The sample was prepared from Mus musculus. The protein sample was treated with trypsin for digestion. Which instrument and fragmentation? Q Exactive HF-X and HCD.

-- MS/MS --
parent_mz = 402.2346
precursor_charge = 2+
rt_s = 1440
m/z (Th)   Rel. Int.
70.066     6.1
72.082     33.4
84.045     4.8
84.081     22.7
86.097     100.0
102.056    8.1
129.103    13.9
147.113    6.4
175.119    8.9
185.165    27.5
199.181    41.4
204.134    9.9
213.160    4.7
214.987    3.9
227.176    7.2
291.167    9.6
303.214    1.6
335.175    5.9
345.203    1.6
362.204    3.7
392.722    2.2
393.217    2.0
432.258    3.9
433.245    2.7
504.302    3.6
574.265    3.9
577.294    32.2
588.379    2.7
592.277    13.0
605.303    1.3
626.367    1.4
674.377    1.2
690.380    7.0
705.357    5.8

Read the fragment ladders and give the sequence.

In neutral form, the 2+ precursor at m/z 402.2346 has a mass of 802.455 Da.

y ladder, read from the C-terminal end, beginning with water plus a proton (19.018):
y1 147.113: +128.095 = K
y2 204.134: +57.021 = G
y3 291.167: +87.033 = S
y4 362.204: +71.037 = A
y5 433.245: +71.041 = A
y7 577.294: +144.049 = tentatively G + S, order unknown
y8 690.380: +113.086 = L/I
From the final y ion to the full peptide (MH+): 113.08 = L/I

These singly charged ions give only part of the sequence: LL[144.049 Da]AASGK. I and L are not distinguished.

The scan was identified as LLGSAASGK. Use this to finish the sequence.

The gap of 144.049 is GS, calculated 144.053.
Whole peptide: calculated 802.455 Da, measured 802.455.

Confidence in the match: high
Matched peaks: [(86.097, "L/I immonium"), (199.181, "a2"), (577.294, "y7"), (84.081, "K-NH3 immonium"), (129.103, "y1-H2O"), (204.134, "y2"), (291.167, "y3"), (227.176, "b2"), (690.380, "y8"), (147.113, "y1"), (362.204, "y4"), (433.245, "y5")]